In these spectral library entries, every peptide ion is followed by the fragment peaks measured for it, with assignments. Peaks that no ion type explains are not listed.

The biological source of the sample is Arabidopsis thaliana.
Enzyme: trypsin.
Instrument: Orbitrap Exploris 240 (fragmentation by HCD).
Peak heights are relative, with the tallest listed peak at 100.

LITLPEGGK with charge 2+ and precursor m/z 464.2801
129.103 / 100 [y1-18]
147.113 / 4 [y1]
199.181 / 36 [a2]
204.135 / 10 [y2]
227.176 / 7 [b2]
261.158 / 4 [y3]
487.251 / 21 [y5]
600.329 / 6 [y6]
701.384 / 18 [y7]
Est. probability: 99%

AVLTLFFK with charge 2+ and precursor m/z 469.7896
120.081 / 73 [imm. F]
129.103 / 11 [y1-18]
143.118 / 100 [a2]
147.113 / 11 [y1]
171.113 / 32 [b2]
197.129 / 5 [int(LT-18)]
215.140 / 8 [int(LT)]
294.183 / 14 [y2]
441.252 / 9 [y3]
554.334 / 7 [y4]
655.384 / 15 [y5]
768.469 / 26 [y6]
Est. probability: 99%